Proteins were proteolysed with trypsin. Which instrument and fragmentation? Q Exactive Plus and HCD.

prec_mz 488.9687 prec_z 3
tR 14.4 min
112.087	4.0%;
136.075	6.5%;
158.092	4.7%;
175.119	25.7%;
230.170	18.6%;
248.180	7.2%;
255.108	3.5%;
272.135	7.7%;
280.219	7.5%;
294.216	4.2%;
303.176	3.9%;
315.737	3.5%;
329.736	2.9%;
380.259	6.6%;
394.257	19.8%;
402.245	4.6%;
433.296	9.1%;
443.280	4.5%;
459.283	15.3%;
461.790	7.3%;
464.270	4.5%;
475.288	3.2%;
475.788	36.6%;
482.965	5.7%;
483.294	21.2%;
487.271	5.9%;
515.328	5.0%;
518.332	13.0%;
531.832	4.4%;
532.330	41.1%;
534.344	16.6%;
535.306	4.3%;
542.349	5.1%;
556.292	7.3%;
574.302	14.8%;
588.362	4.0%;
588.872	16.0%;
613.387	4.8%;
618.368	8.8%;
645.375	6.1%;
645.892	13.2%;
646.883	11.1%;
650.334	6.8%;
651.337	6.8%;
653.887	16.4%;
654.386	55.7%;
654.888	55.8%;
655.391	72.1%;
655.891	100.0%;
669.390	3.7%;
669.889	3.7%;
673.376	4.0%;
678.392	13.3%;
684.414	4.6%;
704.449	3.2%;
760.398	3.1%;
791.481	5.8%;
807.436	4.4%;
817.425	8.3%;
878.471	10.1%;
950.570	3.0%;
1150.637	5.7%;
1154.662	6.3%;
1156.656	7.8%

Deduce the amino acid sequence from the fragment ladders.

Precursor m/z 488.9687 at 3+ works out to 1463.884 Da neutral mass.

y ladder, starting at 19.018 for water plus a proton, read from the C-terminus:
y1 175.119: +156.101 = R
y3 402.245: +227.126 = a gap, perhaps A + R, or L/I + N, or Q + V
y4 515.328: +113.083 = L/I
y5 678.392: +163.064 = Y
y6 807.436: +129.044 = E
y7 878.471: +71.035 = A
From the final y ion to the whole peptide (MH+): 586.42 = K(+229.16) with the terminal +229.16

Reading, N- to C-terminus: (+229.16)-K(+229.16)AEYL<227.126>R (unresolved stretches are given as masses). I and L are not distinguished.

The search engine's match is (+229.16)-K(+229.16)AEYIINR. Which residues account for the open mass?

227.126 = IN (calculated 227.127)
Calculated mass 1463.887 Da; observed 1463.884 Da.

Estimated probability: 0.99
Assignments:
m/z 112.087: immonium R-NH3
m/z 136.075: immonium Y
m/z 158.092: y1-NH3
m/z 175.119: y1
m/z 230.170: intact tag
m/z 272.135: y2-NH3
m/z 294.216: b1++
m/z 329.736: b2++
m/z 394.257: b3++
m/z 402.245: y3
m/z 475.788: b4++
m/z 482.965: parent-H2O+++
m/z 483.294: parent-NH3+++
m/z 515.328: y4
m/z 532.330: b5++
m/z 588.872: b6++
m/z 645.892: b7++
m/z 678.392: y5
m/z 807.436: y6
m/z 878.471: y7
m/z 950.570: b4